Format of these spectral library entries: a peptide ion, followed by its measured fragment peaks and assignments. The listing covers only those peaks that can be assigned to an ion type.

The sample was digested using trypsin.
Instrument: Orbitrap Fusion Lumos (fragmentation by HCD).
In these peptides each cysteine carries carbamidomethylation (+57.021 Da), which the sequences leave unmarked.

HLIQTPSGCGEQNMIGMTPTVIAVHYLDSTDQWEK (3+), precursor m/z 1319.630
1955.8676: I = 12.8 (b18)
1853.8705: I = 13.1 (y33²⁺)
1797.3414: I = 10.6 (y32²⁺)
1788.8334: I = 9.7 (y32-NH3²⁺)
1733.3076: I = 15.5 (y31²⁺)
1704.8289: I = 14.6 (y14)
1682.7866: I = 54.4 (y30²⁺)
1674.2759: I = 6.2 (y30-NH3²⁺)
1666.7725: I = 28.4 (b15)
1591.7559: I = 32.2 (y13)
1590.7397: I = 5.9 (y28²⁺)
1553.6960: I = 16.3 (b14)
1532.7581: I = 20.2 (b28²⁺)
1520.7185: I = 20.4 (y12)
1421.6378: I = 72.6 (y11)
1418.7000: I = 12.0 (b26²⁺)
1389.1919: I = 6.9 (y24²⁺)
1337.1530: I = 17.7 (b25²⁺)
1325.1450: I = 6.6 (y23²⁺)
1313.9696: I = 100.0 (p-NH3³⁺)
1313.6364: I = 33.4 (p-H2O³⁺)
1284.5770: I = 45.4 (y10)
1268.6359: I = 8.7 (b24²⁺)
1219.1111: I = 6.7 (b23²⁺)
1202.6102: I = 14.5 (y21²⁺)
1180.5474: I = 12.0 (b11)
1146.0662: I = 51.0 (y20²⁺)
1127.0482: I = 7.1 (b21²⁺)
1121.5160: I = 32.0 (y9)
1118.0428: I = 15.9 (b21-H2O²⁺)
1052.0311: I = 37.6 (y18²⁺)
1051.5134: I = 7.9 (b10)
1008.4277: I = 25.2 (y8)
1001.5038: I = 75.9 (y17²⁺)
994.4800: I = 16.2 (b9)
978.4460: I = 33.1 (b18²⁺)
969.9341: I = 16.9 (b18-NH3²⁺)
969.4450: I = 7.1 (b18-H2O²⁺)
927.9333: I = 10.1 (b17²⁺)
893.4020: I = 59.2 (y7)
862.4022: I = 28.7 (b16²⁺)
853.9002: I = 12.6 (b16-NH3²⁺)
852.9174: I = 14.6 (y14²⁺)
833.8947: I = 15.0 (b15²⁺)
825.3871: I = 6.5 (b15-NH3²⁺)
796.3749: I = 20.7 (y13²⁺)
777.3380: I = 43.5 (b14²⁺)
768.3484: I = 8.9 (b14-H2O²⁺)
760.8611: I = 8.7 (y12²⁺)
711.8257: I = 46.3 (b13²⁺)
711.3229: I = 31.1 (y11²⁺)
705.3253: I = 7.5 (y5)
593.3429: I = 75.0 (b5)
590.2961: I = 35.1 (y4)
575.3317: I = 36.8 (b5-H2O)
573.2755: I = 6.9 (y4-NH3)
565.3506: I = 8.0 (a5)
492.2942: I = 42.1 (b4)
462.2370: I = 11.9 (y3)
364.2360: I = 48.5 (b3)
346.2253: I = 28.2 (b3-H2O)
298.1789: I = 6.4 (internal PTV)
276.1561: I = 9.0 (y2)
251.1511: I = 85.9 (b2)
223.1562: I = 28.5 (a2)
147.1125: I = 8.8 (y1)
110.0718: I = 16.3 (imm. H)
Estimated confidence: confident, 99%